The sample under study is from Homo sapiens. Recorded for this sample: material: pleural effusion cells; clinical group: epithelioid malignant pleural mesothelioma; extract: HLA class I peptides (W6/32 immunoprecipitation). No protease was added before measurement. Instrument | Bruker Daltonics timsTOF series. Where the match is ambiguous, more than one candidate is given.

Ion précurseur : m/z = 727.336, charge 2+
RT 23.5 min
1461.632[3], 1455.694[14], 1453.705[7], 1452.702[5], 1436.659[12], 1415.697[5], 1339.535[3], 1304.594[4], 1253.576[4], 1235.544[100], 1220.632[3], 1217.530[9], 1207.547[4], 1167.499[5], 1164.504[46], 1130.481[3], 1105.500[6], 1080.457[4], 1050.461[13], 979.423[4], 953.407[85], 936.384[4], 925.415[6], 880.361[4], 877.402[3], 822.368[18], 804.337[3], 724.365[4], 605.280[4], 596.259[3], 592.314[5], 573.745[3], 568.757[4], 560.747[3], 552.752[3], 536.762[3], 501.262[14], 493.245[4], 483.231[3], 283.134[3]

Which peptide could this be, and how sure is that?
NAVAHVDDMPNALS, high, 99%

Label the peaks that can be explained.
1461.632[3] [n/a], 1455.694[14] [n/a], 1453.705[7] [n/a], 1452.702[5] [n/a], 1436.659[12] [n/a], 1415.697[5] [n/a], 1339.535[3] [n/a], 1304.594[4] [n/a], 1253.576[4] [n/a], 1235.544[100] [b12], 1220.632[3] [n/a], 1217.530[9] [b12-18], 1207.547[4] [a12], 1167.499[5] [n/a], 1164.504[46] [b11], 1130.481[3] [n/a], 1105.500[6] [n/a], 1080.457[4] [y10-18], 1050.461[13] [b10], 979.423[4] [n/a], 953.407[85] [b9], 936.384[4] [b9-17], 925.415[6] [a9], 880.361[4] [n/a], 877.402[3] [n/a], 822.368[18] [b8], 804.337[3] [n/a], 724.365[4] [n/a], 605.280[4] [n/a], 596.259[3] [n/a], 592.314[5] [b6], 573.745[3] [b11-18(2+)], 568.757[4] [n/a], 560.747[3] [n/a], 552.752[3] [n/a], 536.762[3] [n/a], 501.262[14] [y5], 493.245[4] [b5], 483.231[3] [n/a], 283.134[3] [internal-PNA]

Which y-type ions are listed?
y5.

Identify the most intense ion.
The peak at m/z 1235.544 belongs to b12, i.e. the first 12 residues (NAVAHVDDMPNA), charge 1+.

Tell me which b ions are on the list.
b5, b6, b8, b9, b10, b11 and b12.